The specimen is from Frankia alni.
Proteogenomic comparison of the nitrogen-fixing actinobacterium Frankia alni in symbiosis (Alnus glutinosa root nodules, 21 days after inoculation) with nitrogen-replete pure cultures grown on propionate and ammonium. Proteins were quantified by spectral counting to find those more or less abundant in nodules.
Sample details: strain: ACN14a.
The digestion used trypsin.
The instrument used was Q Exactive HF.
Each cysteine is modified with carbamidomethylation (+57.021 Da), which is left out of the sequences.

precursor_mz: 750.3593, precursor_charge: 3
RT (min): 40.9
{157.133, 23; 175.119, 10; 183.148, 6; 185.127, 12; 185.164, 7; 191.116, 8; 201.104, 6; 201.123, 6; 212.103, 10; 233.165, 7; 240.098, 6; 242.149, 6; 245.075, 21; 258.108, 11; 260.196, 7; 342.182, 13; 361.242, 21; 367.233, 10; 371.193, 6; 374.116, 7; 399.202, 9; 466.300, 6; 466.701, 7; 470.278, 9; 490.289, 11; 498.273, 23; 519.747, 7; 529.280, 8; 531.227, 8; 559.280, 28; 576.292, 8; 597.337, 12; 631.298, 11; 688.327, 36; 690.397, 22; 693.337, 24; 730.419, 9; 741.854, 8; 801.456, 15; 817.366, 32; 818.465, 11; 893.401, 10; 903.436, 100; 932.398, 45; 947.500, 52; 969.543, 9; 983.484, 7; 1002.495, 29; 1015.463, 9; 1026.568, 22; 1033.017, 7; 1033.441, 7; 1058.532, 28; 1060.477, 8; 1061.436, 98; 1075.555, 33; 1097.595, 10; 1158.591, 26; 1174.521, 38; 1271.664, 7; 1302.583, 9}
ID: RSTDVEEDELQEQSLETLK (0.90)
Modified residues: none
Elemental formula: C92H153N25O40
Precursor error: -6.5 ppm
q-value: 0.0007
Protein: dUTPase (FRAAL1540, Q0RQH8)
Position in protein: 9-27
Residues the ladder does not order: R1-V5, S14-L15, L18-K19
Peak assignments: int SL = 201.12, int QE-H2O = 240.10, int LQ = 242.15, int ED = 245.08, int QE = 258.11, y2 = 260.20, y3 = 361.24, int ELQ = 371.19, int EED = 374.12, b8^2 = 466.70, y4 = 490.29, y9-H2O^2 = 529.28, b9^2 = 531.23, b5 = 559.28, b6 = 688.33, y6 = 690.40, b7 = 817.37, y7 = 818.47, b8 = 932.40, y8 = 947.50, a9 = 1033.44, y9-NH3 = 1058.53, b9 = 1061.44, y9 = 1075.56, b10 = 1174.52, b11 = 1302.58